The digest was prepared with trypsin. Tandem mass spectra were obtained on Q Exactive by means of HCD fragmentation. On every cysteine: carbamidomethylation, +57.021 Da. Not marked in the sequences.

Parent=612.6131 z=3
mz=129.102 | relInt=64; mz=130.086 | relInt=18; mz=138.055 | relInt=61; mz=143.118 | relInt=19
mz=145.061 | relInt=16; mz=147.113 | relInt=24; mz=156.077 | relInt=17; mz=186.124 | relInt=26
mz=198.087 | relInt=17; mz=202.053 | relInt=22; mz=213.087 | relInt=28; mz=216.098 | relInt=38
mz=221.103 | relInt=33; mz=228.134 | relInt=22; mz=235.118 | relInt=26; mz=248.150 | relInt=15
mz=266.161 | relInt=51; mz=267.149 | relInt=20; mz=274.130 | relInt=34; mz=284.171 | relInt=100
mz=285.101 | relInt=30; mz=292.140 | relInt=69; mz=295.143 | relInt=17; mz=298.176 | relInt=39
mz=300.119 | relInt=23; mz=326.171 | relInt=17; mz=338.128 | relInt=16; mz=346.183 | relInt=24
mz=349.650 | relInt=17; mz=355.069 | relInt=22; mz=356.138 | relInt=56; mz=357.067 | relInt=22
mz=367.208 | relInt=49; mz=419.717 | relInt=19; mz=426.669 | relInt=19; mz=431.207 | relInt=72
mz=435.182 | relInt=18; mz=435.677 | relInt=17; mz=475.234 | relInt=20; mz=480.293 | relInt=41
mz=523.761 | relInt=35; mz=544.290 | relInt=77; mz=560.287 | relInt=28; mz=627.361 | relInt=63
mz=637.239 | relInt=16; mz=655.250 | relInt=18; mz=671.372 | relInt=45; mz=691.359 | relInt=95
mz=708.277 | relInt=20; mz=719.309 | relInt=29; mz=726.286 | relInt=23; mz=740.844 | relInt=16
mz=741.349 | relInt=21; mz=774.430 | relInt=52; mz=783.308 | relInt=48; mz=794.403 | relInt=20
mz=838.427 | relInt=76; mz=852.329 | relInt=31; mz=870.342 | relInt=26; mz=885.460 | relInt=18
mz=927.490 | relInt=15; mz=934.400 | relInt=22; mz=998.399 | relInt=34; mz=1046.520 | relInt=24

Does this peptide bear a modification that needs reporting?
Yes, it carries oxidation on M2 and oxidation on M14.

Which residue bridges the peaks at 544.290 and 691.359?
The two peaks differ by 147.069; this matches phenylalanine (F), residue mass 147.068.

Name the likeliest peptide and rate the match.
AM(ox)HPDSAGSQFFIM(ox)HK
Match probability: 99%
Alternatives: none close

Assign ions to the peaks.
| m/z | ion |
|---|---|
| 284.17 | y2 |
| 691.36 | y5 |
| 544.29 | y4 |
| 838.43 | y6 |
| 431.21 | y3 |
| 292.14 | b3-CH4SO |
| 129.10 | y1-H2O |
| 627.36 | y5-CH4SO |
| 356.14 | b3 |
| 774.43 | y6-CH4SO |
| 266.16 | y2-H2O |
| 367.21 | y3-CH4SO |
| 783.31 | b8 |
| 480.29 | y4-CH4SO |
| 216.10 | internal SQ |
| 998.40 | b10 |
| 852.33 | b9-H2O |
| 285.10 | internal M(ox)H |
| 719.31 | b8-CH4SO |
| 213.09 | internal PD |
| 235.12 | internal HP |
| 870.34 | b9 |
| 147.11 | y1 |
| 346.18 | y5(2+) |
| 300.12 | internal PDS |
| 726.29 | b7 |
| 934.40 | b10-CH4SO |
| 741.35 | y13(2+) iso1 |
| 267.15 | internal FF-CO |
| 708.28 | b7-H2O |
| 475.23 | y7-NH3(2+) |
| 419.72 | y6(2+) |
| 426.67 | b9-H2O(2+) |
| 435.18 | b4-H2O |
| 130.09 | y1-NH3 |
| 655.25 | b6 |
| 435.68 | b9(2+) |
| 295.14 | internal FF |
| 198.09 | internal SQ-H2O |
| 145.06 | internal GS |
| 637.24 | b6-H2O |
| 338.13 | b3-H2O |
| 740.84 | y13(2+) |

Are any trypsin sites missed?
The peptide contains none.

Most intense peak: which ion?
The ion observed at m/z 284.171 is y2. It represents the last 2 residues (HK), charge 1+.

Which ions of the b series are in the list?
b3, b6, b7, b8, b9 and b10.